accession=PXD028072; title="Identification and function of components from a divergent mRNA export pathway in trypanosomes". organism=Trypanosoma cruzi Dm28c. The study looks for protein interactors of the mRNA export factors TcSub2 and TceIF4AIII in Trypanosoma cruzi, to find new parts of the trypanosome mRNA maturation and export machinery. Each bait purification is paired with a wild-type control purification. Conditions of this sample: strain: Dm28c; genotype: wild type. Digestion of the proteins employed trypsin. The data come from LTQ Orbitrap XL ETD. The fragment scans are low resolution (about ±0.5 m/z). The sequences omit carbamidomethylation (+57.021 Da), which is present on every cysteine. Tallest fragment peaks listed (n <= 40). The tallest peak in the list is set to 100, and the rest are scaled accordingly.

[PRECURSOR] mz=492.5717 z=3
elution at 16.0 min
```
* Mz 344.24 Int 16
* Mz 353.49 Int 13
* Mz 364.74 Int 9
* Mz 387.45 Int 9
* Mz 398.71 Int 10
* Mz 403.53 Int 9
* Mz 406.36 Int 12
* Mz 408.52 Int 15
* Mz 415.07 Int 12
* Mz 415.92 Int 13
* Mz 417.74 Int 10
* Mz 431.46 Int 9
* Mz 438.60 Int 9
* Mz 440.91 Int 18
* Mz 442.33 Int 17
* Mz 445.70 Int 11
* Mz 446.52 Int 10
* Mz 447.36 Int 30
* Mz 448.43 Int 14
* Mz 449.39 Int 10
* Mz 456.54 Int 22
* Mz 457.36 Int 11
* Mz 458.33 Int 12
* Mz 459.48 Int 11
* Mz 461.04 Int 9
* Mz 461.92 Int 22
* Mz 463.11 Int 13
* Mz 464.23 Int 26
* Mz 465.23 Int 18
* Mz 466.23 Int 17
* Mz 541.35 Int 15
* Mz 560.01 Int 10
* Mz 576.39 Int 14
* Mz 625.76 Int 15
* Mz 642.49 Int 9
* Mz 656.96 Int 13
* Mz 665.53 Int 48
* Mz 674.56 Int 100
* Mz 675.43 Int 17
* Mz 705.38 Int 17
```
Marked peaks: {"y3 +YHK": 447.36, "y4 +E": 576.39, "y5 +E": 705.38, "y11²⁺": 674.56, "b4": 442.33, "b5 +V": 541.35, "b6 +T": 642.49, "b11²⁺": 665.53, "y6²⁺ or y10³⁺": 417.74}
Putative peptide: KPSEVTEEEYHK - very strong, 99%
Chemical formula: C64H98N16O24 | Precursor error: -0.5 ppm | Intensity explained: 39% | Protein match: Lipophosphoglycan biosynthetic protein (TCDM_03038, V5BKG0) | Residues: 263-274 | Species: Trypanosoma cruzi | Measured neutral mass: 1474.693 Da